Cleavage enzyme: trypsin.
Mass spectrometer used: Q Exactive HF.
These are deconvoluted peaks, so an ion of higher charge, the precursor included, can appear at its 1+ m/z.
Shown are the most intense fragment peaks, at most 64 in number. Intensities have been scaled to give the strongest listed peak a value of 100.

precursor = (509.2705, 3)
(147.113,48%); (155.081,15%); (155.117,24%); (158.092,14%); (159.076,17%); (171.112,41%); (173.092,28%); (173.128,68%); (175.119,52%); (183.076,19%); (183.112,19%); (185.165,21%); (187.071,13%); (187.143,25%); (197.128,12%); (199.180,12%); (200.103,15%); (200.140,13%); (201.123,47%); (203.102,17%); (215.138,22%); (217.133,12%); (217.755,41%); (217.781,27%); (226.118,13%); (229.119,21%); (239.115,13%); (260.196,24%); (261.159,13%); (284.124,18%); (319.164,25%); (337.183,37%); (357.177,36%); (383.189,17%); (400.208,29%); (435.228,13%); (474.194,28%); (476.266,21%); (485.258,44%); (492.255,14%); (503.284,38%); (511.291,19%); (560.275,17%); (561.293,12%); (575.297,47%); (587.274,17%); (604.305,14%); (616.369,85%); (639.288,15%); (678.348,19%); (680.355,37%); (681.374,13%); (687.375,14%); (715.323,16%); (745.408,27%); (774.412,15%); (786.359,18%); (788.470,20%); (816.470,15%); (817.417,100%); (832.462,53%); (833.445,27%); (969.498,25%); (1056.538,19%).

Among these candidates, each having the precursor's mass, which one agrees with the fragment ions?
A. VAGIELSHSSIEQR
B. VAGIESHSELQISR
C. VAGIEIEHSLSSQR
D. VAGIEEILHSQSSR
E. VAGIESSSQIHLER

B, sequence VAGIESHSELQISR. How many b and y ions match? 4 for A, 10 for B, 4 for C, 4 for D and 6 for E.

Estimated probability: 99%
Fragment ions:
y1-NH3: 158.092
b2: 171.112
y1: 175.119
a3: 200.140
y8^2+: 485.258
y4: 503.284
y5: 616.369
y12^2+: 678.348
y6: 745.408
y7: 832.462
y8: 969.498
y9: 1056.538